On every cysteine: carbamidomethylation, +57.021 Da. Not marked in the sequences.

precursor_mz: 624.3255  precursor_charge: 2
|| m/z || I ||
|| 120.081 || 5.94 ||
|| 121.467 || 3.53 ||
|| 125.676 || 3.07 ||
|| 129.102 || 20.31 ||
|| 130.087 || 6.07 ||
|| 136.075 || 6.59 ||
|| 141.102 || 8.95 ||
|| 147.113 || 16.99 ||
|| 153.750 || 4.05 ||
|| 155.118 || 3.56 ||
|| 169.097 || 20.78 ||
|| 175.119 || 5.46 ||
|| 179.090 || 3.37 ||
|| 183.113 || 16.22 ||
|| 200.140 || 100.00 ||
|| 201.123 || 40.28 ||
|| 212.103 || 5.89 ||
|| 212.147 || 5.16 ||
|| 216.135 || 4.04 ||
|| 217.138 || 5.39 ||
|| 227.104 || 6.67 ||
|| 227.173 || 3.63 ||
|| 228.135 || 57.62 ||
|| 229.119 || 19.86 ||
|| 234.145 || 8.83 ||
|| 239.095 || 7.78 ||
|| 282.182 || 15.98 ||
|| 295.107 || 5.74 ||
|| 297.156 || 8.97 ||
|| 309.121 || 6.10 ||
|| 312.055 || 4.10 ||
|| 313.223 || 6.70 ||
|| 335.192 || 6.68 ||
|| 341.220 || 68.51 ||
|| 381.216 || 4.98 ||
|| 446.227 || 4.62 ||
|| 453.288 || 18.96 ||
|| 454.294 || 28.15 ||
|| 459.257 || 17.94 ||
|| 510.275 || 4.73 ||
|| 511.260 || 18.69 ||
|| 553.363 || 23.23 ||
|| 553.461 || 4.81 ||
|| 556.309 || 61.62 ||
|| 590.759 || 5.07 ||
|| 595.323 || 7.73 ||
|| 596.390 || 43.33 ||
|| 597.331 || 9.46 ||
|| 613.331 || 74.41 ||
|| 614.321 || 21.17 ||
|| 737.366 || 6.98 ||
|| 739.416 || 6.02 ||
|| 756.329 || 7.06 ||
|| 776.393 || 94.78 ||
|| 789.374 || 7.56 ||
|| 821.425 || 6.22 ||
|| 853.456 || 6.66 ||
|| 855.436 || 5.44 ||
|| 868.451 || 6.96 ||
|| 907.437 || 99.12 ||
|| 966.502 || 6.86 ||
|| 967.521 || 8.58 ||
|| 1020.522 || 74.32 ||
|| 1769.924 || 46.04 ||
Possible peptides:
1) NLLMYGPPGTGK 99%
Modifications: none | Precursor error: -1.2 ppm | Matched intensity: 58% | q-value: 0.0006 | Measured neutral mass: 1246.636 Da | Stretches of unproven order: N1-L2, P8-G11
Ions assigned:
y1-H2O 129.102
y1-NH3 130.087
imm. Y 136.075
y1 147.113
a2 200.140
internal LL 227.173
b2 228.135
a3 313.223
b3 341.220
y5 459.257
y6 556.309
y7-H2O 595.323
y7 613.331
y8 776.393
y9 907.437
y10 1020.522

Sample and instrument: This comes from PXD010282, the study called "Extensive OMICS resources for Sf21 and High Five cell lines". The study covers Spodoptera frugiperda and Trichoplusia ni. Protease: trypsin. Fragment m/z values are singly charged equivalents where a charge could be assigned, and as recorded otherwise.